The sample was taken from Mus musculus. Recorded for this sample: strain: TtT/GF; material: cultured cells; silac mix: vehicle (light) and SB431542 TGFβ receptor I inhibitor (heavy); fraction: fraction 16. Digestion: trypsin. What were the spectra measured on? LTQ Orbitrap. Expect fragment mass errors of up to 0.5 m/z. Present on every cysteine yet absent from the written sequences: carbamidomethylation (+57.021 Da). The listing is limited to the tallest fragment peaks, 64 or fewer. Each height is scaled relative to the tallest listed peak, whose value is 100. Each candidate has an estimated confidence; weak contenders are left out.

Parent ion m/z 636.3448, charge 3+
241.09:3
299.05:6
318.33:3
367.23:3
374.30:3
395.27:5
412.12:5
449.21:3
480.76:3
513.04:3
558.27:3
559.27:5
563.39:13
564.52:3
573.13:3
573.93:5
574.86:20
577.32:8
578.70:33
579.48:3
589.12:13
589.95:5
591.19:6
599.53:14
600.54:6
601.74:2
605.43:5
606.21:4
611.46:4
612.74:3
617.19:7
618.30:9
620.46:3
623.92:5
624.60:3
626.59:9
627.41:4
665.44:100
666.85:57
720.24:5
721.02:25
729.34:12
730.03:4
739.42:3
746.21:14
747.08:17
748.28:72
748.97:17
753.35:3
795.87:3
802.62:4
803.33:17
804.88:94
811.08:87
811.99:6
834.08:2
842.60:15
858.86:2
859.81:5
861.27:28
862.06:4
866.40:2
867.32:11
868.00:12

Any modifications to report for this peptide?
Yes. Reportable: a heavy SILAC label on K18.

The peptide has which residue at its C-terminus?
K, that is, lysine.

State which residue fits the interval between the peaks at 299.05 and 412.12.
The gap amounts to 113.07; the matching residue is leucine or isoleucine (L/I) at residue mass 113.08.

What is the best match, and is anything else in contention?
ANIIYPGHGPVIHNAEAK(+6.02)
How sure: very strong
Other contenders: none close

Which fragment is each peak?
299.05 (b3), 412.12 (b4), 574.86 (y16³⁺), 618.30 (y12²⁺), 666.85 (y13²⁺), 729.34 (b7), 748.28 (y14²⁺), 804.88 (y15²⁺), 842.60 (b16²⁺), 861.27 (y16²⁺), 866.40 (b8)